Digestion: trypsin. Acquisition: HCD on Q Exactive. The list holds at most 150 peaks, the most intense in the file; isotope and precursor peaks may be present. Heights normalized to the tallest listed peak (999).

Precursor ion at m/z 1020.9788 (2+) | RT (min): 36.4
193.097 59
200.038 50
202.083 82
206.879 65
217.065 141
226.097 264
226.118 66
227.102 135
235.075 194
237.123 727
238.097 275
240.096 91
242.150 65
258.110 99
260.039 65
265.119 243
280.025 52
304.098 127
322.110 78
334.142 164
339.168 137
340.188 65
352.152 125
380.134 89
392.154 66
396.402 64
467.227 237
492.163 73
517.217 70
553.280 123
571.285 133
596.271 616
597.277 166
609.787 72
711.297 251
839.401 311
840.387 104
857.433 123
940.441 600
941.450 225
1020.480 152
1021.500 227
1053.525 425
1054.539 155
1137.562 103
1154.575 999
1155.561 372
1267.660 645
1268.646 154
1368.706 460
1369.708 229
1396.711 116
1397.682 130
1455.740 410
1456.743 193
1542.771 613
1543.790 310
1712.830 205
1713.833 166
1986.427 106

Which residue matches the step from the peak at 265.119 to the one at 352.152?
A difference of 87.033 is observed; it matches serine (S), residue mass 87.032.

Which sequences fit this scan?
TYSM[Oxidation]SSTLTLTKDEYER
Confidence: 99%
Other possibilities: none found

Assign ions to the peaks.
467.23 [y3], 596.27 [y4], 711.30 [y5], 839.40 [y6], 940.44 [y7], 1053.53 [y8], 1154.58 [y9], 1267.66 [y10], 1368.71 [y11], 1455.74 [y12], 1542.77 [y13], 265.12 [b2], 352.15 [b3], 1712.83 [y15-CH4SO], 334.14 [b3-H2O], 237.12 [a2], 217.07 [int SM[Oxidation]-H2O], 235.08 [int SM[Oxidation]], 304.10 [int SM[Oxidation]S-H2O], 322.11 [int SM[Oxidation]S], 597.28 [y4 M+1], 941.45 [y7 M+1], 1369.71 [y11 M+1], 1456.74 [y12 M+1], 1713.83 [y15-CH4SO M+1]

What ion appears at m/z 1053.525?
The ion observed at m/z 1053.525 is y8. It represents the last 8 residues (LTKDEYER), charge 1+.